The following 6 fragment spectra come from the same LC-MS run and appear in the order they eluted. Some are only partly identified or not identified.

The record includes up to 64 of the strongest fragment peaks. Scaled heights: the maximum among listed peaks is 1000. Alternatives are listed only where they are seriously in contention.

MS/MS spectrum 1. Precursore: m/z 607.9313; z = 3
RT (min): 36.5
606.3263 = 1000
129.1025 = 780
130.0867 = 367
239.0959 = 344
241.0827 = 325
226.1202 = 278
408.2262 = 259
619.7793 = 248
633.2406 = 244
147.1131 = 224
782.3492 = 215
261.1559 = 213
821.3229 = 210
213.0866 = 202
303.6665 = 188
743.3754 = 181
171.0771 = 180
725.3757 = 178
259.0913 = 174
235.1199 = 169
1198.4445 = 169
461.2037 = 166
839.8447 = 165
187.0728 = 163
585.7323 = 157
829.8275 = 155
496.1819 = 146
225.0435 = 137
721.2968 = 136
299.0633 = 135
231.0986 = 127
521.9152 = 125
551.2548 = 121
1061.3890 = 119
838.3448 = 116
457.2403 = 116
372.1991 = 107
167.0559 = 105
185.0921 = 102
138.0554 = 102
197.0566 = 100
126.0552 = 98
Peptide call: [Acetyl]-TDTSHHDQDHPTFNK
Reliability: fairly high
Ion assignments:
147.1131 → y1
261.1559 → y2
408.2262 → y3
606.3263 → y5
303.6665 → y5^2
743.3754 → y6
372.1991 → y6^2
551.2548 → y9^2
619.7793 → y10^2
782.3492 → y13^2
259.0913 → b2
721.2968 → b6
838.3448 → b14^2
129.1025 → y1-H2O
130.0867 → y1-NH3
725.3757 → y6-H2O
241.0827 → b2-H2O
1061.3890 → b9-H2O
1198.4445 → b10-H2O
829.8275 → b14-NH3^2
231.0986 → a2
235.1199 → internal HP
496.1819 → internal HDQD

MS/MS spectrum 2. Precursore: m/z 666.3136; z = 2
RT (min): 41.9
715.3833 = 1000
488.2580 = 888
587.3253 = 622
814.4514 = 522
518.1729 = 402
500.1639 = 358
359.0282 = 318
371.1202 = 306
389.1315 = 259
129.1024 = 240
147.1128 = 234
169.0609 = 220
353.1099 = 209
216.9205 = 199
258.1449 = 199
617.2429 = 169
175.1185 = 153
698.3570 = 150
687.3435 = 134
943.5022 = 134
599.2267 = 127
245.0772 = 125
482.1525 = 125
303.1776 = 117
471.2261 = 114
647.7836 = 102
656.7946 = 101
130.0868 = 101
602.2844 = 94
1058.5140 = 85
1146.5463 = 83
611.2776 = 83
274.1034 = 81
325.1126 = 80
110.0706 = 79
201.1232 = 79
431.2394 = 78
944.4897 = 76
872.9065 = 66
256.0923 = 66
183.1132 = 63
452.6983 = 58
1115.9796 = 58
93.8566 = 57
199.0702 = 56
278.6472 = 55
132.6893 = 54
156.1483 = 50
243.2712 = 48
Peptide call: [Acetyl]-SGSDEVQVGQQR
Reliability: fairly high
Ion assignments:
175.1185 → y1
303.1776 → y2
431.2394 → y3
488.2580 → y4
587.3253 → y5
715.3833 → y6
814.4514 → y7
943.5022 → y8
1058.5140 → y9
274.1034 → b3
389.1315 → b4
518.1729 → b5
617.2429 → b6
471.2261 → y4-NH3
698.3570 → y6-NH3
169.0609 → b2-H2O
256.0923 → b3-H2O
371.1202 → b4-H2O
500.1639 → b5-H2O
599.2267 → b6-H2O
245.0772 → internal DE

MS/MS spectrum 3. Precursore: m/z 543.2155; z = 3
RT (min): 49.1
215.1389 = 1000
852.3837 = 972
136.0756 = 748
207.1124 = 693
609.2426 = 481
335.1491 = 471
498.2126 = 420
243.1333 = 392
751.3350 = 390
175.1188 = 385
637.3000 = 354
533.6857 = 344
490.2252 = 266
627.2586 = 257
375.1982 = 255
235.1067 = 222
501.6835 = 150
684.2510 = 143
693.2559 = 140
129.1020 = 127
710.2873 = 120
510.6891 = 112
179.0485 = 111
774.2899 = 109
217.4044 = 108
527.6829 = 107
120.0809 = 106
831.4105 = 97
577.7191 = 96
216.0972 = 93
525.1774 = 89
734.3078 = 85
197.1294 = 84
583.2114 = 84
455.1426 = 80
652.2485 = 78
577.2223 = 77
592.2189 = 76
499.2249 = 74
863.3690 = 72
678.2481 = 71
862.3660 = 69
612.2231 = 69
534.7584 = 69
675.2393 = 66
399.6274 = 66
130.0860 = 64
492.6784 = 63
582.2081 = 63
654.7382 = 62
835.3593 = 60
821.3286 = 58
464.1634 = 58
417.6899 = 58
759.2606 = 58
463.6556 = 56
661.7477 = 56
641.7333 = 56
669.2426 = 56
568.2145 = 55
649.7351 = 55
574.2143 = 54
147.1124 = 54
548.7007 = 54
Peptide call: LESDVSAQM[Oxidation]EYC[Carbamidomethyl]R, carrying an aluminium ion in place of three protons (+23.958 Da) at an undetermined site
Reliability: fairly high
Ion assignments:
175.1188 → y1
335.1491 → y2
498.2126 → y3
399.6274 → y5^2
463.6556 → y6^2
649.7351 → y10^2
693.2559 → y11^2
243.1333 → b2
455.1426 → y6-NH3^2
533.6857 → y8-H2O^2
684.2510 → y11-H2O^2
215.1389 → a2
136.0756 → imm Y

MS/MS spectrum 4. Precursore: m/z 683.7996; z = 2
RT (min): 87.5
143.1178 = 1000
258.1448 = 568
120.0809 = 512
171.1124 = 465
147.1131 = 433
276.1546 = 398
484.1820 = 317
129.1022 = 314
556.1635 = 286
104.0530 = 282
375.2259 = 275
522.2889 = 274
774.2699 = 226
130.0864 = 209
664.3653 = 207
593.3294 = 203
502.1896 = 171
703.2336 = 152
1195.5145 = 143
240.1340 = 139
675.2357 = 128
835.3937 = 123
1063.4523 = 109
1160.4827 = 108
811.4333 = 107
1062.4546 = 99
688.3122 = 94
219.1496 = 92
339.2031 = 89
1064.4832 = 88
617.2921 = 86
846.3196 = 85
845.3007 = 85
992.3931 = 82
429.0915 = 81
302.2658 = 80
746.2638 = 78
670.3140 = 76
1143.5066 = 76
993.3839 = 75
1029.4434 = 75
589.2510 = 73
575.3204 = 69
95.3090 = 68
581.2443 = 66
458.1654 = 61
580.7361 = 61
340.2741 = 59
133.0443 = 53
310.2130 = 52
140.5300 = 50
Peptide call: AVMDDFAAFVEK plus an aluminium ion in place of three protons (+23.958 Da), site not determined
Reliability: fairly high
Ion assignments:
147.1131 → y1
276.1546 → y2
375.2259 → y3
522.2889 → y4
593.3294 → y5
664.3653 → y6
811.4333 → y7
171.1124 → b2
556.1635 → b5
703.2336 → b6
774.2699 → b7
845.3007 → b8
129.1022 → y1-H2O
130.0864 → y1-NH3
258.1448 → y2-H2O
575.3204 → y5-H2O
143.1178 → a2
675.2357 → a6
104.0530 → imm M
120.0809 → imm F

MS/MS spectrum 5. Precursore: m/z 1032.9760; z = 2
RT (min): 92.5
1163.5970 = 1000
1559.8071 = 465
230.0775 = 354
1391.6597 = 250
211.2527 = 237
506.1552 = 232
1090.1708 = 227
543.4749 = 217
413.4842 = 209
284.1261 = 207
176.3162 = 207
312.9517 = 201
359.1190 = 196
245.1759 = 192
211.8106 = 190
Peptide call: NDEM[Oxidation]PADLPSLAADFVESK
Reliability: low
Ion assignments:
1163.5970 → y11
1559.8071 → y15
230.0775 → b2
359.1190 → b3
506.1552 → b4
284.1261 → internal PAD

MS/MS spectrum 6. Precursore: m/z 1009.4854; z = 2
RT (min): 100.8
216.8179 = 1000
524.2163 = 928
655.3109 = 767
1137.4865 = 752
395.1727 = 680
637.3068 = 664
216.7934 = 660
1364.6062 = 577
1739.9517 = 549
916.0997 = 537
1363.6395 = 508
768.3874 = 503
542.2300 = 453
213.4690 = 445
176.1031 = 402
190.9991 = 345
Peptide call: [Delta:H(2)C(2)]-MGPTELLIEMEDWKGDK
Reliability: very low
Ion assignments:
1137.4865 → y9
1363.6395 → y11
542.2300 → b5
655.3109 → b6
768.3874 → b7
395.1727 → b4-H2O
524.2163 → b5-H2O
637.3068 → b6-H2O

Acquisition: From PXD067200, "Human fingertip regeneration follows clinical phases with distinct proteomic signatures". The biological source of the sample is Homo sapiens. Human fingertip amputations were treated with a silicone finger cap with a reservoir from which wound fluid was collected at regular intervals during regeneration. Wound fluid proteomes were profiled by gel-based LC-MS/MS to characterize four clinically defined regeneration phases (coagulation, hypergranulation, proliferation, epithelialization). Each wound fluid sample was separated on a gel and cut into several regions that were measured separately. The protease used was trypsin. Instrument of acquisition: Q Exactive HF.